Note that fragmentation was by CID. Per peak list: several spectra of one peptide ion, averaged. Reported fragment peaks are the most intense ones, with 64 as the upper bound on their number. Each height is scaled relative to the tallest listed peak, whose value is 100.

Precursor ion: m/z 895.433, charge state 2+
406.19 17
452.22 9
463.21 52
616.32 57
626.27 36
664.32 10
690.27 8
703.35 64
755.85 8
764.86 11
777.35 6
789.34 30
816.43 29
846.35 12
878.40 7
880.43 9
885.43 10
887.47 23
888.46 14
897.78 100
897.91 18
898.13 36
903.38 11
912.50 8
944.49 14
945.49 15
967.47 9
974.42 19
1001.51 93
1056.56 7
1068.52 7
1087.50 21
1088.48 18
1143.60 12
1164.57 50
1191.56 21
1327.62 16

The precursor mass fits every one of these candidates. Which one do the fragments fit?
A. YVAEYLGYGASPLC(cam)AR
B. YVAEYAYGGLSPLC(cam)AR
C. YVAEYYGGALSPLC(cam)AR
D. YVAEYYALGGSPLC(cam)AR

Option C. Matched b and y ions stand at 9 for A, 11 for B, 17 for C and 11 for D.

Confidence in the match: 0.99
Peak assignments: 406.19 = y3, 463.21 = b4, 616.32 = y5, 626.27 = b5, 664.32 = y12²⁺, 703.35 = y6, 755.85 = y14-NH3²⁺, 789.34 = b6, 816.43 = y7, 846.35 = b7, 887.47 = y8, 903.38 = b8, 944.49 = y9, 945.49 = y9 isotope, 974.42 = b9, 1001.51 = y10, 1087.50 = b10, 1164.57 = y11, 1327.62 = y12